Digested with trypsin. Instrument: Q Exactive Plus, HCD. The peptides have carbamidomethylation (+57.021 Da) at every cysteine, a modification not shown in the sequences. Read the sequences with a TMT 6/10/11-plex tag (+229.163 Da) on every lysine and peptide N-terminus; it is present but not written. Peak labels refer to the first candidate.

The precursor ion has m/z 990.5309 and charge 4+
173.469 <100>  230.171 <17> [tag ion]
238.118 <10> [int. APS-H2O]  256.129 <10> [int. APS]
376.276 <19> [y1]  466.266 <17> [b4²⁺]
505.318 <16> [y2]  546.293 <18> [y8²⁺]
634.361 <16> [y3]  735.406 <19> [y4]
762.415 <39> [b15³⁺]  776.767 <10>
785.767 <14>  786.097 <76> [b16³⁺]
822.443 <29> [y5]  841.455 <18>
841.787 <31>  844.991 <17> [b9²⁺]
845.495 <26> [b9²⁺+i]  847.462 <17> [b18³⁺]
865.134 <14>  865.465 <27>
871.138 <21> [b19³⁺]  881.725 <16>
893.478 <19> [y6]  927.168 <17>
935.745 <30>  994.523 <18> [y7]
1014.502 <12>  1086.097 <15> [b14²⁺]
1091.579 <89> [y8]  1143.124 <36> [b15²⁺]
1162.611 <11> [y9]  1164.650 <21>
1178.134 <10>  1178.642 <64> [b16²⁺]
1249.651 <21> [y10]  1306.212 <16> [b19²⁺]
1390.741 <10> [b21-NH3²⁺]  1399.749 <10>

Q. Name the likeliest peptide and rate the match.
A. DNKDTVAEKPAANENAPSAVSAPTASTEEK (prob. 99%)

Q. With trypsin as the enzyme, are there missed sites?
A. After K3; 1 in total.

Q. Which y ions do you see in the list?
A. y1, y2, y3, y4, y5, y6, y7, y8, y9 and y10.

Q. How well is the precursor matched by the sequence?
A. With a calculated m/z of 990.5308, the error comes to +0.1 ppm.

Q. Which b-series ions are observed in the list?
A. b4, b9, b14, b15, b16, b18 and b19.